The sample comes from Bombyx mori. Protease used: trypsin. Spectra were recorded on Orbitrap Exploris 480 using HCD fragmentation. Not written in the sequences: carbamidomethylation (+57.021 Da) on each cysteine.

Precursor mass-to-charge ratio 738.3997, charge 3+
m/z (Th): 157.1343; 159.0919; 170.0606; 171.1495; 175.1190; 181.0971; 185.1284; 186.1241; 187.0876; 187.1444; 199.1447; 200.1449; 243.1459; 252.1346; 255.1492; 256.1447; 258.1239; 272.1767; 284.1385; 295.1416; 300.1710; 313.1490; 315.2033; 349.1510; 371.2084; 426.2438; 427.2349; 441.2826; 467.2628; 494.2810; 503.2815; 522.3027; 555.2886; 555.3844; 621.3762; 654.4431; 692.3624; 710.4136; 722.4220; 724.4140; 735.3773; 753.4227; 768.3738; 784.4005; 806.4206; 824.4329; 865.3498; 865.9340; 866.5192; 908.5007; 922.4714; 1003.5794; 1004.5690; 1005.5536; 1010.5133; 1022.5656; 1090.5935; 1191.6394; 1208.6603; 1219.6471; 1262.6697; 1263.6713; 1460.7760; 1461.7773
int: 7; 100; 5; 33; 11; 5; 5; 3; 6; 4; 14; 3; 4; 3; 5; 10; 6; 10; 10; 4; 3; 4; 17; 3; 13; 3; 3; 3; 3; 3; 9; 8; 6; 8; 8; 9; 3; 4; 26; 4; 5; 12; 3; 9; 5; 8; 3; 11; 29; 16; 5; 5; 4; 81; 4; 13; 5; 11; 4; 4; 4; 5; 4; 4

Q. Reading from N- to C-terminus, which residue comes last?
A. Arginine, written R.

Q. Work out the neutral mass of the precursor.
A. 2212.177 Da, which is the difference m/z − 1.00728 multiplied by 3.

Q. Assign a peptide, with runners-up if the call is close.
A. VVGGKPSQPTAWPWTVAIYR - 0.99

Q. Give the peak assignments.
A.
175.1190,y1
522.3027,y4
621.3762,y5
722.4220,y6
908.5007,y7
1005.5536,y8
503.2815,y8^2
1191.6394,y9
1262.6697,y10
1460.7760,y12
199.1447,b2
441.2826,b5
753.4227,b8
1022.5656,b11
494.2810,y8-H2O^2
467.2628,b10-H2O^2
171.1495,a2
157.1343,int. AI-CO
185.1284,int. AI
186.1241,int. GK
243.1459,int. GGK
256.1447,int. WP-CO
258.1239,int. AW
284.1385,int. WP
295.1416,int. PSQ-H2O
313.1490,int. PSQ
159.0919,W immonium
1263.6713,y10 isotope
1461.7773,y12 isotope

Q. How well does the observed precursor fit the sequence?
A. Using the theoretical m/z of 738.4004, one obtains an error of -0.9 ppm.

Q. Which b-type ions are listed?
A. b2, b5, b8 and b11.

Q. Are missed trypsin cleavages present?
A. No, none.

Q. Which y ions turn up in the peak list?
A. y1, y4, y5, y6, y7, y8, y9, y10 and y12.